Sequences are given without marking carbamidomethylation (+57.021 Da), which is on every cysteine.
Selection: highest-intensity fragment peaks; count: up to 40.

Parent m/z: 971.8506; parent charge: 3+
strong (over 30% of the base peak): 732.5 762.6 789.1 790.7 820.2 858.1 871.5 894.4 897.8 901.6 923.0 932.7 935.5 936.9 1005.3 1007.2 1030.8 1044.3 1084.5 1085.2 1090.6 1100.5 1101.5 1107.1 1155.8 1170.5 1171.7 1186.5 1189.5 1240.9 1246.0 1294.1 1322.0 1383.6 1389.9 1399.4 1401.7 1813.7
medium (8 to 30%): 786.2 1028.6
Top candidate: (-17.03)-QIVEILTAYASAVGIGTTQVQQQEGLGR
ID confidence: 0.60
Alternatives: something unlisted (prob. 0.40)
Precursor neutral mass: 2912.530 Da
Peak assignments:
1401.7 → y(13)
871.5 → y(17)^2+

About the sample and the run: This sample is of Bos taurus origin. Conditions of this sample: material: brain cortex; health: healthy; treatment: aged (16-24 years). Proteins were subjected to digestion with trypsin. Spectra from LTQ Orbitrap, fragmentation method CID. Fragment m/z values are accurate only to about 0.5.